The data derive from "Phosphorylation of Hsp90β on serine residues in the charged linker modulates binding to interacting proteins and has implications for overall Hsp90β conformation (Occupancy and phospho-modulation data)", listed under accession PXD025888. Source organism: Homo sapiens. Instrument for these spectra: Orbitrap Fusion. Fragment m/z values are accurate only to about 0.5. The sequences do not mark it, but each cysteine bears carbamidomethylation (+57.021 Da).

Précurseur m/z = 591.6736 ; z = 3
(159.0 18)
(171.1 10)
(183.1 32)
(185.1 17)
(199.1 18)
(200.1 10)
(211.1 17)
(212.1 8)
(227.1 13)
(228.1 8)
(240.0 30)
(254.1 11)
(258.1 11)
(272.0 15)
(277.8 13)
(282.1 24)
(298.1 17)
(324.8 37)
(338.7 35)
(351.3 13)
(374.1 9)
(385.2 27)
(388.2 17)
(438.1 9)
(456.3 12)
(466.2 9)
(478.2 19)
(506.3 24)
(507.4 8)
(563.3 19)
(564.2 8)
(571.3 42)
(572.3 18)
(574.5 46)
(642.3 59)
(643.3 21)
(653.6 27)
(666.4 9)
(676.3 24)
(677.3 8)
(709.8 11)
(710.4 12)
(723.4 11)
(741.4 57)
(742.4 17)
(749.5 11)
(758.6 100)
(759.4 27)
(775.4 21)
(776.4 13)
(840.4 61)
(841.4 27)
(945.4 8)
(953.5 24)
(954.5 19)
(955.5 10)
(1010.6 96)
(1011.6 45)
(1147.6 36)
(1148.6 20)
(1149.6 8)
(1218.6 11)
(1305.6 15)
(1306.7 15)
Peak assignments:
185.1: y1
272.0: y2
385.2: y3
571.3: y4
642.3: y5
741.4: y6
840.4: y7
953.5: y8
1010.6: y9
1147.6: y10
574.5: y10++
1218.6: y11
1305.6: y12
653.6: y12++
709.8: y13++
758.6: y14++
258.1: b3
254.1: y2-H2O
723.4: y6-H2O
749.5: y14-H2O++
240.0: b3-H2O
159.0: immonium W
572.3: y4 isotope
643.3: y5 isotope
742.4: y6 isotope
841.4: y7 isotope
1011.6: y9 isotope
1148.6: y10 isotope
1306.7: y12 isotope
Best match: GSLPLSAHGIVVAWLSR[+10.0083]
Confidence in the match: 0.99
PTMs: a heavy SILAC label on R17; Precursor error: +1.0 ppm; Source protein: Ribosomal biogenesis protein LAS1L (LAS1L, Q9Y4W2); Residues: 32-48; Taxon: Homo sapiens; Order not shown by the fragments: G1-L3